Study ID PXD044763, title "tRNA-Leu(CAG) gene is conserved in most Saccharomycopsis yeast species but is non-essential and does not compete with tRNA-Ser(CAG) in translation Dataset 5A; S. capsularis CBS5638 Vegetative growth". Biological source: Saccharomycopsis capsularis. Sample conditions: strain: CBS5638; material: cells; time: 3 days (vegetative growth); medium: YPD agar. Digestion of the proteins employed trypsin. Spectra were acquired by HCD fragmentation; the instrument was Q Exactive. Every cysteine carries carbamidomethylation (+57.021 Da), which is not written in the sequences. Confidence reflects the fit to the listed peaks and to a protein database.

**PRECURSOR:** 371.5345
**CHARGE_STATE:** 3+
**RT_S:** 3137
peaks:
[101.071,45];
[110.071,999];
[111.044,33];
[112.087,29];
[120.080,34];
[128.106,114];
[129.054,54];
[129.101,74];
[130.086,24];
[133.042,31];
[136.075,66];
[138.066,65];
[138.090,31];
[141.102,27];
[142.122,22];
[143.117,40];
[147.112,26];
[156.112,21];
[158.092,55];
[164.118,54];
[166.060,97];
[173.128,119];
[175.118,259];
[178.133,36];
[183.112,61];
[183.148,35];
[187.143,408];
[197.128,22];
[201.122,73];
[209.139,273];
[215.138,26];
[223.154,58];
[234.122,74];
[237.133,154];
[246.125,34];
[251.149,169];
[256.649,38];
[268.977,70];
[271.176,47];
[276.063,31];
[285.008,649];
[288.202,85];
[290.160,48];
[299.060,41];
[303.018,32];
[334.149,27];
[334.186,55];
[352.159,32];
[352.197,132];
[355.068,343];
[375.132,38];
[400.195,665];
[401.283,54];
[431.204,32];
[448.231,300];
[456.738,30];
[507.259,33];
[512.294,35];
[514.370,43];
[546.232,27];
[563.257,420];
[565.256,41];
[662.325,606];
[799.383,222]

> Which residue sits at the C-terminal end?
R, arginine.

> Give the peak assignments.
imm(H) (110.071), y6^2 (400.195), y5 (662.325), y4 (563.257), int(TL-28) (187.143), y3 (448.231), int(HV-28) (209.139), y1 (175.118), y6 (799.383), int(LH) (251.149), int(HV) (237.133), int(TLH) (352.197), a2 (173.128), y2 (288.202), b2 (201.122), b2-18 (183.112), int(LH-28) (223.154), y1-17 (158.092), int(TLH-18) (334.186), y2-17 (271.176), int(VDC) (375.132), y8^2 (507.259), y3-17 (431.204), int(HVD) (352.159), int(DC) (276.063), imm(C(cam)) (133.042), y7^2 (456.738), imm(R-17) (112.087), y4-17 (546.232), int(TL) (215.138), int(TL-18) (197.128)

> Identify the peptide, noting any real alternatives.
1. VTLHVDCLR 0.99

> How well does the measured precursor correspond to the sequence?
The deviation from the calculated m/z of 371.5342 is +0.8 ppm.

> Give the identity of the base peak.
The peak at m/z 110.071 comes from imm(H), that is, the immonium ion of histidine.

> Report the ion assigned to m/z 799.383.
Assignment for m/z 799.383: y6, i.e. the last 6 residues (HVDCLR), charge 1+.